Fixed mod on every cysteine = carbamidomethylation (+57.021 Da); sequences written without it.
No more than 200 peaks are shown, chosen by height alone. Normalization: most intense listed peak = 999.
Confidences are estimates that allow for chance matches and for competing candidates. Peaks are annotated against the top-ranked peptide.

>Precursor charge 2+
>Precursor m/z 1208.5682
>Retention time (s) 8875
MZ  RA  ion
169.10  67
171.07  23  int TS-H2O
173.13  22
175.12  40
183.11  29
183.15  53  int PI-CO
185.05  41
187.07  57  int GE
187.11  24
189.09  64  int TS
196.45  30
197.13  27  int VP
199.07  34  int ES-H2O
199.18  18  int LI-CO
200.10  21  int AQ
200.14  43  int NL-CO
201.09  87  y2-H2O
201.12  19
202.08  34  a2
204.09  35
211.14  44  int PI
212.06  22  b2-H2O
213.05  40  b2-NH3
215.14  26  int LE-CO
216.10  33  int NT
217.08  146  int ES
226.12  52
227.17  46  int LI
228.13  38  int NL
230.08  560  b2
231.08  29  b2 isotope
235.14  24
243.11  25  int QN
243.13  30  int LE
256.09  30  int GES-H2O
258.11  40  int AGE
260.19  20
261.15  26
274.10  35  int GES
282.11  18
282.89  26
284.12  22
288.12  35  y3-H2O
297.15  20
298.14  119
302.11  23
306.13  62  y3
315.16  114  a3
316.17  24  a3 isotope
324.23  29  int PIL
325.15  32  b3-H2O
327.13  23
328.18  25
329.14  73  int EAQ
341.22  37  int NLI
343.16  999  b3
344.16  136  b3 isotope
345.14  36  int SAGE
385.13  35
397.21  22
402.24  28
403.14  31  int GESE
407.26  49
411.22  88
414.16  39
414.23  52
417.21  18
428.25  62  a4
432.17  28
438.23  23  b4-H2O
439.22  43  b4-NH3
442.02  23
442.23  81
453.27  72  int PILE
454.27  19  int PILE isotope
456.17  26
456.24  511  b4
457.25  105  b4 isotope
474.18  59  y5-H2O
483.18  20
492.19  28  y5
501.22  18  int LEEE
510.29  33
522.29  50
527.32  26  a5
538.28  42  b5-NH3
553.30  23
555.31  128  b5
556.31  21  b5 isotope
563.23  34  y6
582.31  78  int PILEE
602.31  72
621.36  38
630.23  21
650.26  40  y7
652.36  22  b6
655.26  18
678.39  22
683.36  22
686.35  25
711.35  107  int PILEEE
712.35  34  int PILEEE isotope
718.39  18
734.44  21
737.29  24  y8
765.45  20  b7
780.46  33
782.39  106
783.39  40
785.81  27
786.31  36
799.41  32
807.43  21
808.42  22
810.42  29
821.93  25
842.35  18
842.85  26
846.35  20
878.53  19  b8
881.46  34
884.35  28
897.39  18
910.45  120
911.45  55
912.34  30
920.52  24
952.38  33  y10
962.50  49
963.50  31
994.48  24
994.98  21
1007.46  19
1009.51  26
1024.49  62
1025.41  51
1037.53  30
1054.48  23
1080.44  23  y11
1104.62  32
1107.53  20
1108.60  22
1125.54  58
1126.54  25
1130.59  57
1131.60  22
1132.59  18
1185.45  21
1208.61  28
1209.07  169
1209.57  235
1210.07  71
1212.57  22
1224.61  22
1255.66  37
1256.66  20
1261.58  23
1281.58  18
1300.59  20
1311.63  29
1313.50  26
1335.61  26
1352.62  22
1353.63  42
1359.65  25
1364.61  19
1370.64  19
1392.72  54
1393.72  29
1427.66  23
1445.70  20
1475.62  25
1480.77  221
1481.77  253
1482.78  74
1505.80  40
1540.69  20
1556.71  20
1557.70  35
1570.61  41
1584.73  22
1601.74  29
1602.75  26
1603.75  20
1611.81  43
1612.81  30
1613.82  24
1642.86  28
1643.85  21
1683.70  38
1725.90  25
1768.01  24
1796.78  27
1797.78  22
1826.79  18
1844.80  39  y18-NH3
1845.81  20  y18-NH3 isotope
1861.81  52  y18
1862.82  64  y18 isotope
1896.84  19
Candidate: DNLIVPILEEEAQNTSSAGESEA - fairly high
PTMs: none; Chemical formula: C100H162N26O43; Calculated monoisotopic mass: 2415.1289 Da; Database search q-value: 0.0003; Protein match: MOB-like protein phocein (MOB4, A0A671YE95); Taxon: Sparus aurata; Residues whose order the peaks leave open: D1-N2, E9-A12, N14-T15, G19-E20, S21-A23

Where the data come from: The analysed material came from Sparus aurata. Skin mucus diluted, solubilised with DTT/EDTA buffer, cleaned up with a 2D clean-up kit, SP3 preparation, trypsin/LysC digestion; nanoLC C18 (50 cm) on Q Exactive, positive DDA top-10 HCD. Sample conditions: material: skin mucus; treatment: hypoxia. The digestion used trypsin. Tandem mass spectra were obtained on Q Exactive.